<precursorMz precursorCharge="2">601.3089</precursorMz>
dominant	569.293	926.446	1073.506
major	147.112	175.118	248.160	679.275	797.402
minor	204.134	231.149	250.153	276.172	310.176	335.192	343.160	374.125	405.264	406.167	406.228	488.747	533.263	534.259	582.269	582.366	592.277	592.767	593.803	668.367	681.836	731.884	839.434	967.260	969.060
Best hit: KFEEVYASTK
Confidence: 99%
Also possible: -
Elemental formula: C55H84N12O18
Monoisotopic mass: 1200.6027 Da
Explained intensity: 58%
Bond coverage: 9 of 9
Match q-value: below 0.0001
From protein: Chemotaxis protein (B9G79_09725, A0A1Z3N8P6)
Species: Bdellovibrio bacteriovorus
Precursor neutral mass: 1200.603 Da
Fragment ions:
- 147.112: y1 +K
- 248.160: y2 +T
- 335.192: y3 +S
- 406.228: y4 +A
- 569.293: y5 +Y
- 668.367: y6 +V
- 797.402: y7 +E
- 926.446: y8 +E
- 1073.506: y9 +F
- 276.172: b2 +KF
- 534.259: b4 +EE

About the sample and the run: Experimental condition: organism: Bdellovibrio bacteriovorus; material: cells; extract: whole cell extract; method: Q Exactive, HCD, 120 min gradient. Protease used: trypsin. Fragmentation = HCD.